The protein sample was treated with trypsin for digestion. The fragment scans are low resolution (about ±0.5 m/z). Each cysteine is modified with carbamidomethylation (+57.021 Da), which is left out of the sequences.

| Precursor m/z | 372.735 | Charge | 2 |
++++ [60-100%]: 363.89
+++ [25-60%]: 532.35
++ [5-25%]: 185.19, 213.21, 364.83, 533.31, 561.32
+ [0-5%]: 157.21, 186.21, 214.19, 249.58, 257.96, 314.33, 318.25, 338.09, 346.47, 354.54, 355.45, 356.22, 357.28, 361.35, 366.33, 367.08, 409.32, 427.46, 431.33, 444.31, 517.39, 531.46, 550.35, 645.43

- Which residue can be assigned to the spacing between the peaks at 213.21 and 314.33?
  Observed 101.12, residue mass 101.05, matched to threonine (T).

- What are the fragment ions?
  318.25 (y3), 431.33 (y4), 532.35 (y5), 645.43 (y6), 213.21 (b2), 314.33 (b3), 185.19 (a2), 363.89 (p-H2O^2), 533.31 (y5 13C)

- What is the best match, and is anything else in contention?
  VLTLGNK (prob. 95%)

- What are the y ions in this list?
  y3, y4, y5 and y6.